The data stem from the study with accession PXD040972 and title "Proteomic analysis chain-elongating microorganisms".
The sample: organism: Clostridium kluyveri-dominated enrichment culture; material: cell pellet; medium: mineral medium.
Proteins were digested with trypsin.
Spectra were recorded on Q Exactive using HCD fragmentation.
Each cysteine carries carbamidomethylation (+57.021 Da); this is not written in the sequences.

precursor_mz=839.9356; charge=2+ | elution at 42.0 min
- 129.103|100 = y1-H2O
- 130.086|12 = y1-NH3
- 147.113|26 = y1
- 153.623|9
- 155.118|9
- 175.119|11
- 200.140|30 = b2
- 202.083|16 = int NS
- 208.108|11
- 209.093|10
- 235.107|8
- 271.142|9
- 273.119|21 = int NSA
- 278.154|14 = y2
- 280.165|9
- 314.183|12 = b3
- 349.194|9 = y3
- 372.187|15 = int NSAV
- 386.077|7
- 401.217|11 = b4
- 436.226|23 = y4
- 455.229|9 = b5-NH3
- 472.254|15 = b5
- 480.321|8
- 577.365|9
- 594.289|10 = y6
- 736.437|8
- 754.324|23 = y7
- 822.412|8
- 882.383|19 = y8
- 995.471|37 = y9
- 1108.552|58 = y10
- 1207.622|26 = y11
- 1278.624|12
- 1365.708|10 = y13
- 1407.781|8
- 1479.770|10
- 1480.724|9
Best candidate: AKNSAVILQCSASAMK
Match probability: 0.99
Runners-up: none
Molecular formula: C69H123N21O23S2; Theoretical neutral mass: 1677.8542 Da; Precursor mass error: +1.4 ppm; Bond coverage: 13 of 15; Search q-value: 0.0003